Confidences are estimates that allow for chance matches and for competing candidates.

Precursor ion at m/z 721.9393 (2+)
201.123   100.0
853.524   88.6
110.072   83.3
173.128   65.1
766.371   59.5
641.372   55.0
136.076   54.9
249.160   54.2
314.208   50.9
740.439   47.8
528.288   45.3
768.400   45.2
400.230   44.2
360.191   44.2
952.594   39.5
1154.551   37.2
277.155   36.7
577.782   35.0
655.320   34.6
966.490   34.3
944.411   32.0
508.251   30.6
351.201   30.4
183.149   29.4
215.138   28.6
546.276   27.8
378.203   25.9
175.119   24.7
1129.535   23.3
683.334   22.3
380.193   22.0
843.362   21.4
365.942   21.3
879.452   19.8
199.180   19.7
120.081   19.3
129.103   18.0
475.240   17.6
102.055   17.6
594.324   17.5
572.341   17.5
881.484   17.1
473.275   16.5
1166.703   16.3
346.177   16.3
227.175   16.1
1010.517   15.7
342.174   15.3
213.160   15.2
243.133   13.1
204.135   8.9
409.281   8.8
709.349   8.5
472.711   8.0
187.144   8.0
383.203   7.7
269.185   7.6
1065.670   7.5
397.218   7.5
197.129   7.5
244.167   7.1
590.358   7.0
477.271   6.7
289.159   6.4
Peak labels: 136.08 = immonium Y | 175.12 = y(1) | 249.16 = a(2) | 277.16 = b(2) | 314.21 = internal TLV | 360.19 = b(3)-H2O | 378.20 = b(3) | 383.20 = y(3)-NH3 | 400.23 = y(3) | 473.28 = b(4)-H2O | 477.27 = internal YTLV | 528.29 = y(4) | 572.34 = b(5)-H2O | 590.36 = b(5) | 641.37 = y(5) | 740.44 = y(6) | 853.52 = y(7) | 952.59 = y(8) | 1065.67 = y(9)
Candidate sequences:
1) LYTLVLVLQPQR | very strong, 99%
Modifications: none
Formula: C68H115N17O17
Calculated monoisotopic mass: 1441.8657 Da
Explained intensity: 38%
Measured neutral mass: 1441.864 Da
Order taken from the database: L1-Y2, P10-Q11

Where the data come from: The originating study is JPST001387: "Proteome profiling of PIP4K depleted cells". Sample: Homo sapiens. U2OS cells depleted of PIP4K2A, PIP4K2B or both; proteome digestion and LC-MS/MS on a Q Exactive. Recorded for this sample: strain: U2OS; material: cells. The peptides come from proteins digested with trypsin. The mass spectrometer was Q Exactive.